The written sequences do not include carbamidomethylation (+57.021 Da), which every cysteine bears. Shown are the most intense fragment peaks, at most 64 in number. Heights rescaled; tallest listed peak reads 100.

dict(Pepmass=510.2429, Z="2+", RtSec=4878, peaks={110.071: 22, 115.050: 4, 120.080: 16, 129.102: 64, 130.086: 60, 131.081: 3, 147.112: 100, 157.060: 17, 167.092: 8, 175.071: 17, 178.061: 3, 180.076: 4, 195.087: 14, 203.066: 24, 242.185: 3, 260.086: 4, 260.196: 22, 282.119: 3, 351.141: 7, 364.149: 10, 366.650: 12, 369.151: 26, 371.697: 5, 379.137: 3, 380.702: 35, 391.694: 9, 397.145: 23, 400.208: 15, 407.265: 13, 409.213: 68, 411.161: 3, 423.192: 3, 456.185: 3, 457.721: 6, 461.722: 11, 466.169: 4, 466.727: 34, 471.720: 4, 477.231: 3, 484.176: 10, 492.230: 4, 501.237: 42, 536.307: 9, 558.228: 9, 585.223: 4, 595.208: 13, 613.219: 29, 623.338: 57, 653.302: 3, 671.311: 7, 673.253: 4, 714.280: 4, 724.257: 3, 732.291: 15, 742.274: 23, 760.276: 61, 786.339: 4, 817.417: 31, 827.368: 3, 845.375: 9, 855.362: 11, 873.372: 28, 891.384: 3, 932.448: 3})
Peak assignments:
mz,ion
147.112,y1 +K
260.196,y2 +L
407.265,y3 +F
536.307,y4 +E
623.338,y5 +S
380.702,y6 2+ +H
817.417,y7 +G
409.213,y7 2+
932.448,y8 +D
466.727,y8 2+
203.066,b2 +SD
260.086,b3 +G
397.145,b4 +H
484.176,b5 +S
613.219,b6 +E
873.372,b8 +FL
129.102,y1-H2O
130.086,y1-NH3
242.185,y2-H2O
371.697,y6-H2O 2+
400.208,y7-H2O 2+
457.721,y8-H2O 2+
379.137,b4-H2O
466.169,b5-H2O
595.208,b6-H2O
742.274,b7-H2O
855.362,b8-H2O
175.071,a2
369.151,a4
456.185,a5
585.223,a6
845.375,a8
501.237,parent-H2O 2+
167.092,int(GH-CO)
195.087,int(GH)
282.119,int(GHS)
364.149,int(SEF)
411.161,int(GHSE)
477.231,int(SEFL)
110.071,imm. H
120.080,imm. F
Candidates, best first:
1. SDGHSEFLK	0.99
Theoretical neutral mass: 1018.4720 Da; Precursor mass error: -0.7 ppm; Matched intensity: 82%; Backbone bonds with an ion: 8 of 8; Observed mass: 1018.471 Da; Cleavage: one end was not made by the enzyme

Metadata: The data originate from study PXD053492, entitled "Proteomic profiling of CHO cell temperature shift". The sample was prepared from Cricetulus griseus. Peptides were generated by digestion with trypsin. Instrument = Orbitrap Eclipse; fragmentation = HCD.